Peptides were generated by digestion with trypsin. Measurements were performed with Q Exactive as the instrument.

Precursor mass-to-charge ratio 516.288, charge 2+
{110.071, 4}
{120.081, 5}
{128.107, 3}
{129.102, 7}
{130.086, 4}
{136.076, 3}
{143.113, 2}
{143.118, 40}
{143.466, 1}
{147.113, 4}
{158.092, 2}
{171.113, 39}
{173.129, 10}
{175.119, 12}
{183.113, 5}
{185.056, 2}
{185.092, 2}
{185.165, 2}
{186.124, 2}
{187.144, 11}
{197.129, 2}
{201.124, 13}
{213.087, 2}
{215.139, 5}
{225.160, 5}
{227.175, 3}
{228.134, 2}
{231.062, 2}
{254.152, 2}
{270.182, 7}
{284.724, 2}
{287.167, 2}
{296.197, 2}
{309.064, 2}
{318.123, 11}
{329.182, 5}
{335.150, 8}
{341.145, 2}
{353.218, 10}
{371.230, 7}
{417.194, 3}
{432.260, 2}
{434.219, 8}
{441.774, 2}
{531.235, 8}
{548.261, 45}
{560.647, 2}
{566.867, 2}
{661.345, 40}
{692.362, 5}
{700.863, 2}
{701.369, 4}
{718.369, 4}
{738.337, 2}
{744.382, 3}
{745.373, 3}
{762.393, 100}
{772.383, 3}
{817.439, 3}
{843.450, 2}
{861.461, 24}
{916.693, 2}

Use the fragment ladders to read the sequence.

Taking the precursor at m/z 516.288 with its charge of 2+, we get a neutral mass of 1030.561 Da.

Start at 19.018 (water plus a proton) and follow the y series from the C-terminus:
y1 175.119: +156.101 = R
y2 335.150: +160.031 = C(+57.02)
y3 434.219: +99.069 = V
y4 548.261: +114.042 = N
y5 661.345: +113.084 = L/I
y6 762.393: +101.048 = T
y7 861.461: +99.068 = V
Step from the final y ion to the whole peptide (MH+): 170.11 = maybe A + V, or G + L/I; order not shown

b series, N-terminal residue first, counted from a proton (1.007):
b2 171.113: +170.106 = maybe A + V, or G + L/I; order not shown
b3 270.182: +99.069 = V
b4 371.230: +101.048 = T

Partial sequence: <gap 170.106>VTLNVC[+57.0215]R. Leu and Ile weigh the same, so both are written L.

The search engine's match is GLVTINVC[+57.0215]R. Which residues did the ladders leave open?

170.106: GL, 170.106 by calculation
Whole peptide: calculated 1030.559 Da, measured 1030.561.

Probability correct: 99%
Assigned peaks:
762.393  y6
548.261  y4
661.345  y5
143.118  a2
171.113  b2
861.461  y7
201.124  int VT
175.119  y1
187.144  int TI-CO
318.123  y2-NH3
173.129  int VT-CO
353.218  b4-H2O
335.150  y2
434.219  y3
531.235  y4-NH3
270.182  b3
371.230  b4
329.182  int TIN
183.113  int VT-H2O
215.139  int TI
745.373  y6-NH3
417.194  y3-NH3
744.382  y6-H2O
843.450  y7-H2O
228.134  int IN
158.092  y1-NH3
197.129  int TI-H2O